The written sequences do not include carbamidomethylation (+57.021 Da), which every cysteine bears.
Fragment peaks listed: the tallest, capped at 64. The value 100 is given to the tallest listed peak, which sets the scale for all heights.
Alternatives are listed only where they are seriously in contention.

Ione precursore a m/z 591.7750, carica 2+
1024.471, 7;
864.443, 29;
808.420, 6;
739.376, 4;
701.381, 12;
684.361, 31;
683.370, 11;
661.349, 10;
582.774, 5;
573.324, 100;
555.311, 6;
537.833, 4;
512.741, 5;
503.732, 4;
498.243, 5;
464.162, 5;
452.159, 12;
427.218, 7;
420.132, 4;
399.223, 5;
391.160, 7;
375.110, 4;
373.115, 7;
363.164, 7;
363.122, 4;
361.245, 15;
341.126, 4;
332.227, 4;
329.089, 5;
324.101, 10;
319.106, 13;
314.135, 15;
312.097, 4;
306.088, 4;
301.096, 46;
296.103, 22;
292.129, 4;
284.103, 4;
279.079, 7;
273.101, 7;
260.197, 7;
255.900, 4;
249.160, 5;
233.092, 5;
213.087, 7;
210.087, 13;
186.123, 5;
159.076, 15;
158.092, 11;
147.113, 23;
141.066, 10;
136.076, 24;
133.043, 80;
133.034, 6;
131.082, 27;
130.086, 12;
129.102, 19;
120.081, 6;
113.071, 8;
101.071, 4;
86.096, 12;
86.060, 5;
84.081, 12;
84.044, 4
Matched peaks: 84.04 Q-NH3 immonium | 84.08 K-NH3 immonium | 86.10 L/I immonium | 101.07 Q immonium | 129.10 y1-H2O | 130.09 y1-NH3 | 131.08 a2 | 133.04 C(cam) immonium | 136.08 Y immonium | 141.07 b2-H2O | 147.11 y1 | 159.08 b2 | 213.09 int(PD) | 260.20 y2 | 292.13 int(YQ) | 296.10 int(CY-CO) | 301.10 b3-H2O | 314.14 int(PDT) | 319.11 b3 | 324.10 int(CY) | 361.25 y3 | 427.22 int(PDTI) | 452.16 int(CYQ) | 464.16 b4-H2O | 503.73 y8-H2O 2+ | 512.74 y8 2+ | 555.31 y5-H2O | 573.32 y5 | 582.77 precursor-H2O 2+ | 683.37 y6-H2O | 684.36 y6-NH3 | 701.38 y6 | 864.44 y7 | 1024.47 y8
Proposed peptide: GTCYQPDTIK - 99%
PTMs: only the fixed ones; Formula: C50H79N13O18S; Monoisotopic mass: 1181.5387 Da; Matched intensity: 78%; Backbone bonds with an ion: 7 of 9; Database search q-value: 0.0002

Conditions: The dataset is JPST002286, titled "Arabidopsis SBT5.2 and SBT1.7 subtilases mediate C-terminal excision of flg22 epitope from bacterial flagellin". Conditions of this sample: organism: Arabidopsis thaliana; strain: Columbia; material: native 2D gel piece of submerged culture medium; genotype: wild type; medium: B5 liquid medium with 1% sucrose; extract: in-gel Lys-C/trypsin digest. The protein sample was treated with trypsin for digestion. The measurements used Q Exactive as the mass spectrometer and HCD for fragmentation.